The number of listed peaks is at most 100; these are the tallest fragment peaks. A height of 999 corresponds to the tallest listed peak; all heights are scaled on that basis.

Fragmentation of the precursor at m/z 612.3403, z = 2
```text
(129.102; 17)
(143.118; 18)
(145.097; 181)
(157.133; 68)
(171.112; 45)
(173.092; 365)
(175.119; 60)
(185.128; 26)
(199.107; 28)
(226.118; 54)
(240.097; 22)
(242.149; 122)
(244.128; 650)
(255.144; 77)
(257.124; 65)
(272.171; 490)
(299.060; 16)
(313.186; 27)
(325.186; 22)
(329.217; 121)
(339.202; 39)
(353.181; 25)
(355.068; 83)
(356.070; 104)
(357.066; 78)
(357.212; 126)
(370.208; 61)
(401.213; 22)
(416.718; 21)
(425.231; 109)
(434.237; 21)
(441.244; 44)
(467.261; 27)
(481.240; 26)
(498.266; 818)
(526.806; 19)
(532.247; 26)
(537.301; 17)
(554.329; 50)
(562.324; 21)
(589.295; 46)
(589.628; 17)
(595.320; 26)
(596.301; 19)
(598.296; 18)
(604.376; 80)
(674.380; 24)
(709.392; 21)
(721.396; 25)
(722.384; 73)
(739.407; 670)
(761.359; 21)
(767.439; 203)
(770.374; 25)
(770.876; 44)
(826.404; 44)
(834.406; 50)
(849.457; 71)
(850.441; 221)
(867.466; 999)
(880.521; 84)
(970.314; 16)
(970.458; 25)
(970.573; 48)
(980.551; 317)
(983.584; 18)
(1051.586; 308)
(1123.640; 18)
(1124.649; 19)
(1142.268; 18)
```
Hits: {"TAAIQQLPEPR": "secure"}
Modified residues: none
Theoretical neutral mass: 1222.6670 Da
Error: -0.8 ppm
Matched intensity: 80%
Bond coverage: 8 of 10
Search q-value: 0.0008
Assigned peaks:
145.097,a2
157.133,int. AI-CO
173.092,b2
175.119,y1
185.128,int. AI
226.118,b3-H2O
244.128,b3
255.144,y2-NH3
257.124,int. QQ
272.171,y2
313.186,int. AIQ
329.217,a4
339.202,b4-H2O
357.212,b4
370.208,y6++
401.213,y3
425.231,y7-H2O++
434.237,y7++
441.244,int. AIQQ
467.261,b5-H2O
481.240,y4-NH3
498.266,y4
595.320,b6-H2O
596.301,b6-NH3
709.392,b7-NH3
721.396,y6-H2O
722.384,y6-NH3
739.407,y6
849.457,y7-H2O
850.441,y7-NH3
867.466,y7
980.551,y8
1051.586,y9
Likely interfering peptide: VAATLYSTLKR (2+), giving b2 171.112, b3 242.149, y5 604.376, y6 767.439, y7 880.521, y10 1123.640

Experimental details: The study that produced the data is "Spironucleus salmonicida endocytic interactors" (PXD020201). The sample was prepared from Spironucleus salmonicida. The peptides result from digestion with trypsin. Instrument of acquisition: Orbitrap Fusion Lumos.